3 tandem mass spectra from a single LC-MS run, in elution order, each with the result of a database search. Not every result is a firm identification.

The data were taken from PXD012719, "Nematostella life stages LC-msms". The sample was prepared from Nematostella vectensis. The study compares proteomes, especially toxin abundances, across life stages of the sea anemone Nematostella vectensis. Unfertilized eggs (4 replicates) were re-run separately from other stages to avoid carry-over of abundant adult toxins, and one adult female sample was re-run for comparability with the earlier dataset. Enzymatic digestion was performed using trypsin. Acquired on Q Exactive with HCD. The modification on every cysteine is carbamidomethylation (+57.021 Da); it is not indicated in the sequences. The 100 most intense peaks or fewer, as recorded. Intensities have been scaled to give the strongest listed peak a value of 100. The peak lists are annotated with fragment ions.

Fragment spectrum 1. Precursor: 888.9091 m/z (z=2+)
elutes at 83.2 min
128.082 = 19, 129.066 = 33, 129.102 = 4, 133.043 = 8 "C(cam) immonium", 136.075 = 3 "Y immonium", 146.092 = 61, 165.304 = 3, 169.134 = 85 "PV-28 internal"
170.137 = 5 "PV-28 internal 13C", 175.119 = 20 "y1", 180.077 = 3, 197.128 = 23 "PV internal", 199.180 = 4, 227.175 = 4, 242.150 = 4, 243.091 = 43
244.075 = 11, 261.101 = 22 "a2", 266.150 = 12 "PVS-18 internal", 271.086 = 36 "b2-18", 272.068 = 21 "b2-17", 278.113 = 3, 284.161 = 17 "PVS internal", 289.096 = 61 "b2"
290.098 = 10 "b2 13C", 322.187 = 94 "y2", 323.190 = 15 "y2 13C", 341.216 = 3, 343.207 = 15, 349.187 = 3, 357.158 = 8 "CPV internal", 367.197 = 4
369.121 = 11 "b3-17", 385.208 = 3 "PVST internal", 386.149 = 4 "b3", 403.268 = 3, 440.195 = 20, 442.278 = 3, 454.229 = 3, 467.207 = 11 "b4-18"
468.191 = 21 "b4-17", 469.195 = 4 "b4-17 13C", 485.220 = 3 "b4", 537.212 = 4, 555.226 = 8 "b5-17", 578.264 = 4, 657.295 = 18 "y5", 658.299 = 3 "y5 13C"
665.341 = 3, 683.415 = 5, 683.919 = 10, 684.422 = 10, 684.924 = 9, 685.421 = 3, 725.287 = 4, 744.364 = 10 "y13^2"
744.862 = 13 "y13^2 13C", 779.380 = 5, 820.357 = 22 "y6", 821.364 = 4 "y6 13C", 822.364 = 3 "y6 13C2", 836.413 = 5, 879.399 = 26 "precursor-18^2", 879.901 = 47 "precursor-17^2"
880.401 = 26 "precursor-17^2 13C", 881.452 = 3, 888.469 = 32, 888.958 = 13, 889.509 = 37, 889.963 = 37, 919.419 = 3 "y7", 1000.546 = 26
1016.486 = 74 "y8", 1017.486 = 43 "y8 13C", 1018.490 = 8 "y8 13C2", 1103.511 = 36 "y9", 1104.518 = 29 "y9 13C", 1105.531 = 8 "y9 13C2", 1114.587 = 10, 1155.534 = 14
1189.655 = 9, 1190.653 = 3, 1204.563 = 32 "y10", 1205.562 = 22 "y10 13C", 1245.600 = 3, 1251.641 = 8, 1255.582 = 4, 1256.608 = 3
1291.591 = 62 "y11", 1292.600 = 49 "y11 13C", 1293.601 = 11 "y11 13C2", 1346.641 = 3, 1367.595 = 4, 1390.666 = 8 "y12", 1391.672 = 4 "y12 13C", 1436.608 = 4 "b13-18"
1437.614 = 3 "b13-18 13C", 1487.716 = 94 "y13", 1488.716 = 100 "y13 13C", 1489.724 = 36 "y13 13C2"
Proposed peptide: QCPVSTSPVYGYDFR as its M+1 isotope (high, 99%)
Elemental formula: C79H114N20O25S
Intensity explained: 72%
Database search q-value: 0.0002
Residues whose order the peaks leave open: Q1-C2, G11-D13

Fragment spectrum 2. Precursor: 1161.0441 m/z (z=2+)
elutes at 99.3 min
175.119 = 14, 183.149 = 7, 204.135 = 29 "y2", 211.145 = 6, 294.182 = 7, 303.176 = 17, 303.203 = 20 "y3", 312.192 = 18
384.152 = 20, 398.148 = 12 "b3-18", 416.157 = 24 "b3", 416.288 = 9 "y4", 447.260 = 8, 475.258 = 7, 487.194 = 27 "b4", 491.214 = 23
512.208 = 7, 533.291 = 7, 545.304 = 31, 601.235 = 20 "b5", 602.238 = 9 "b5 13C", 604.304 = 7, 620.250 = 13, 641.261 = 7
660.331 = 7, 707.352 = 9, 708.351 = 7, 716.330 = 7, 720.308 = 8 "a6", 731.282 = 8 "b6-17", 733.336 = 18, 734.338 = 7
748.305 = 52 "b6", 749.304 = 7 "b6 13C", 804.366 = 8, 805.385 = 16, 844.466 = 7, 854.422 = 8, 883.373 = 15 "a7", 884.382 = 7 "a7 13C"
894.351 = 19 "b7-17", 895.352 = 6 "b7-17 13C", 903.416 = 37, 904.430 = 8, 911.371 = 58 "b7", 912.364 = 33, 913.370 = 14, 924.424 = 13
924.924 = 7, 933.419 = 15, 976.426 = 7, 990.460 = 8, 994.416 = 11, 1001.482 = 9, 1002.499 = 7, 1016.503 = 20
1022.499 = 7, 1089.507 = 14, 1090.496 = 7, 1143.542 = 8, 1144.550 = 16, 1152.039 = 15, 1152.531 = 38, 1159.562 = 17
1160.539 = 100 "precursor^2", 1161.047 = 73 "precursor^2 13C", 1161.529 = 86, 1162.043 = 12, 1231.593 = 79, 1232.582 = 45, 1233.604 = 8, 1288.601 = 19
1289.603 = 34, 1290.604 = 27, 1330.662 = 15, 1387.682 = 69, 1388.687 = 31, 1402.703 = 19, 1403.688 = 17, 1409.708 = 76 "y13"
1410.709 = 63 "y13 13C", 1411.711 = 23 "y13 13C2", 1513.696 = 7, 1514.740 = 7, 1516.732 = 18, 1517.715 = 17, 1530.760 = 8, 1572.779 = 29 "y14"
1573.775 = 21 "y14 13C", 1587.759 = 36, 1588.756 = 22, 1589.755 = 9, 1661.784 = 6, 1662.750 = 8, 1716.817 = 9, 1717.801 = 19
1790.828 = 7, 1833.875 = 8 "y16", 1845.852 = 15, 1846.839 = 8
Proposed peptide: YDHANFYPFSAQANYDIVGK as its M+1 isotope (high, 99%)
Elemental formula: C108H146N26O32
Intensity explained: 36%
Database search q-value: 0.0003
Residues whose order the peaks leave open: Y1-H3, P8-D16, G19-K20

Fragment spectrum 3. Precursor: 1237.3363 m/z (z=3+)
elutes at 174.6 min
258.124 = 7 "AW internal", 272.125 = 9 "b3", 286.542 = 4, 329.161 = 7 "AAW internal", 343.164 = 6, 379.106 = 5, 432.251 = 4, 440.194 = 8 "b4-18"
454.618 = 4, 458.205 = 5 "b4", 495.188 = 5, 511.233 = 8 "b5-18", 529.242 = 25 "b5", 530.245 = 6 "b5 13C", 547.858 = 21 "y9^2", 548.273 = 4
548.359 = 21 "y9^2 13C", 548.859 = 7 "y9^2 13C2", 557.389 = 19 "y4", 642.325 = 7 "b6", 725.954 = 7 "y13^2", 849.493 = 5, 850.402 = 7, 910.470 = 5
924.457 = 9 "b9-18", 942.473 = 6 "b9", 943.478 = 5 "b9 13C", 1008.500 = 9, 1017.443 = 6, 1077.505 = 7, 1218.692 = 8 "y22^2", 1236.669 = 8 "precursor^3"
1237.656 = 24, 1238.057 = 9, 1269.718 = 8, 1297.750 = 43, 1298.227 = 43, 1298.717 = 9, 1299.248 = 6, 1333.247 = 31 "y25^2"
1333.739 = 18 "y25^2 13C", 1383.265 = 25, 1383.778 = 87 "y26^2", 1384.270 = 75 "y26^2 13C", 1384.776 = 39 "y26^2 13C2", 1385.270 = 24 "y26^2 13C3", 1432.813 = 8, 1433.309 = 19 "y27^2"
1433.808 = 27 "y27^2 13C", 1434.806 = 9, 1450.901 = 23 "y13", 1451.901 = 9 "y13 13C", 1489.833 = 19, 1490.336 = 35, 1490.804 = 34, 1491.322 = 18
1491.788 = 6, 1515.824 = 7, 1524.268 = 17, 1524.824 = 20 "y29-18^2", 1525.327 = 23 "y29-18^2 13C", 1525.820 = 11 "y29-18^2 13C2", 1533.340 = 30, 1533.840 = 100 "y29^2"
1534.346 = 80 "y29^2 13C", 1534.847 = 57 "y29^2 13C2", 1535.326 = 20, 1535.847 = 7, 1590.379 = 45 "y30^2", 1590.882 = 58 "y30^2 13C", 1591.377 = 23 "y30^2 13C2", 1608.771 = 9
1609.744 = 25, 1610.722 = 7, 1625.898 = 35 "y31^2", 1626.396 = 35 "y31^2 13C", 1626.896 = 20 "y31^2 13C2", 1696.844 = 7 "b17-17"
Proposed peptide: EAAWAISNVTAGTAQ[+0.9840]QIQAVMDSGLVPLIVDILRR as its M+2 isotope (very low, 30%) or EAAWAISNVTAGTAQQ[+0.9840]IQAVMDSGLVPLIVDILRR as its M+2 isotope (very low, 30%) or EAAWAISNVTAGTAQQIQ[+0.9840]AVMDSGLVPLIVDILRR as its M+2 isotope (very low, 30%)